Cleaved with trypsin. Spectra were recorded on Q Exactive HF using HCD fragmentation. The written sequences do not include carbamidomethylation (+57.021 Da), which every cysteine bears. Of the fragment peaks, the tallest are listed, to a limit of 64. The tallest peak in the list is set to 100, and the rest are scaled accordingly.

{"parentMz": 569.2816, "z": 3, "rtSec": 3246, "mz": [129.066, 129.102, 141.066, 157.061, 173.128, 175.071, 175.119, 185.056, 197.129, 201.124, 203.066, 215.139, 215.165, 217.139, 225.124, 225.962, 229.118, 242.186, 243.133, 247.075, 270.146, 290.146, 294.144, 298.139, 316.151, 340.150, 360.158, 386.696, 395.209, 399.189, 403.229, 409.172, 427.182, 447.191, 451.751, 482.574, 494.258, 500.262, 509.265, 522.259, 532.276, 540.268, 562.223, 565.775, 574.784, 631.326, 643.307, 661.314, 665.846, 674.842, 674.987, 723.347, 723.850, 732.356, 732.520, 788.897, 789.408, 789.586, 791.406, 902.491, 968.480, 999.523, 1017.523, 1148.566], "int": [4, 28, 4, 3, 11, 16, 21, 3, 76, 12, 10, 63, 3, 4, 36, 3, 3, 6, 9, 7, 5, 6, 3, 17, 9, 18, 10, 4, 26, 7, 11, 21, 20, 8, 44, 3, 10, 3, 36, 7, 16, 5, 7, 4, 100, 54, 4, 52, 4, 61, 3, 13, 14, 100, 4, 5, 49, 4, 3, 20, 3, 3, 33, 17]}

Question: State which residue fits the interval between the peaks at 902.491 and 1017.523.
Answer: For a gap of 115.032, the match is aspartate (D), with residue mass 115.027.

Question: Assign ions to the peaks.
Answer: 173.128 int. SL-CO, 175.071 int. DS-CO, 175.119 y(1), 185.056 int. DS-H2O, 201.124 int. SL, 203.066 int. DS, 215.139 a(2), 225.124 b(2)-H2O, 229.118 int. LD, 242.186 int. IK, 243.133 b(2), 247.075 int. MD, 290.146 y(2), 298.139 int. LDS-H2O, 316.151 int. LDS, 340.150 b(3)-H2O, 360.158 int. LMD, 386.696 y(6)-NH3^2+, 395.209 y(6)^2+, 403.229 y(3), 427.182 b(4)-H2O, 447.191 int. DSLM, 451.751 y(7)^2+, 500.262 y(8)-H2O^2+, 509.265 y(8)^2+, 532.276 y(4), 540.268 b(5)-H2O, 565.775 y(9)-H2O^2+, 574.784 y(9)^2+, 631.326 y(10)^2+, 643.307 y(5)-H2O, 661.314 y(5), 674.842 y(11)^2+, 723.347 y(12)-H2O^2+, 723.850 y(12)-H2O^2+ 13C, 732.356 y(12)^2+, 788.897 y(13)^2+, 789.408 y(6), 902.491 y(7), 1017.523 y(8), 1148.566 y(9)

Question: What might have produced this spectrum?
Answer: ELDSLMDIKEELDR 99%

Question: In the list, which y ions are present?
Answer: y1, y2, y3, y4, y5, y6, y7, y8, y9, y10, y11, y12 and y13.

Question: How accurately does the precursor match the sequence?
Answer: Theoretical m/z 569.2819; mass error -0.6 ppm.

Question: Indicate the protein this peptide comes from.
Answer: Myosin-9 (LOC118288546, A0A8D3C8L3), residues 1502 to 1515 (other genes whose proteins hold it: 1).